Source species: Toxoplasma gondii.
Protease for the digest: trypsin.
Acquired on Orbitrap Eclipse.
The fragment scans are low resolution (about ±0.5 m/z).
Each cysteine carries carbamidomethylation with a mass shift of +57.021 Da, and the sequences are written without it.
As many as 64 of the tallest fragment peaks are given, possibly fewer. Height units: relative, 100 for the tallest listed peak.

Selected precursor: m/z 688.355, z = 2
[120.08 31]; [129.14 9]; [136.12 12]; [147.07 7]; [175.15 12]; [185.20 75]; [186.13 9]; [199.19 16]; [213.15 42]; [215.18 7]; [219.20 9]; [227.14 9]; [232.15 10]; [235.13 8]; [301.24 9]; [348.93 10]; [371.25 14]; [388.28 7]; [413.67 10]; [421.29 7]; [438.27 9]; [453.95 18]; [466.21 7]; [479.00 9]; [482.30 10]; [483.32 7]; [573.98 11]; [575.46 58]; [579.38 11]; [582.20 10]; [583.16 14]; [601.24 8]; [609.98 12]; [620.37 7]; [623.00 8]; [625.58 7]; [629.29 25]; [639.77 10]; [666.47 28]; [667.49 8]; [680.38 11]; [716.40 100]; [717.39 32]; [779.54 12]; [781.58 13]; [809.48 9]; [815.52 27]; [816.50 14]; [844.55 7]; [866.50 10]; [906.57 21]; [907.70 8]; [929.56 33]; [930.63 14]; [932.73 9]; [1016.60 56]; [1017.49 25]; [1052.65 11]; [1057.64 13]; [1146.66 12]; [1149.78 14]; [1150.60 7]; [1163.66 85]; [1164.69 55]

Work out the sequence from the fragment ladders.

With m/z 688.355 and charge 2+, the precursor has a neutral mass of 1374.695 Da.

y ladder, starting at 19.018 for water plus a proton, read from the C-terminus:
y1 175.15: +156.13 = R
y2 232.15: +57.00 = G
y4 482.30: +250.15 = possibly H + L/I, or S + Y
y5 629.29: +146.99 = F
y6 716.40: +87.11 = S
y7 815.52: +99.12 = V
y8 929.56: +114.04 = N
y9 1016.60: +87.04 = S
y10 1163.66: +147.06 = F
MH+ - last y ion: 212.04 = possibly D + P, or L/I + V

These steps get as far as [212.04]FSNVSF[250.15]GR, leaving the gaps open.

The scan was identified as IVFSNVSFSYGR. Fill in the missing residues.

212.04: IV, 212.152 by calculation
250.15: SY, 250.095 by calculation
Its calculated mass is 1374.693 Da, and the precursor gives 1374.695.

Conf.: 0.99
Peak labels:
- y1, 175.15
- y2, 232.15
- y4, 482.30
- y5, 629.29
- y6, 716.40
- y7, 815.52
- y8, 929.56
- y9, 1016.60
- y10, 1163.66
- b2, 213.15
- y2-NH3, 215.18
- y10-NH3, 1146.66
- y11-H2O²⁺, 623.00
- a2, 185.20
- imm F, 120.08
- imm Y, 136.12
- y6 13C, 717.39
- y7 13C, 816.50
- y8 13C, 930.63
- y9 13C, 1017.49
- y10 13C, 1164.69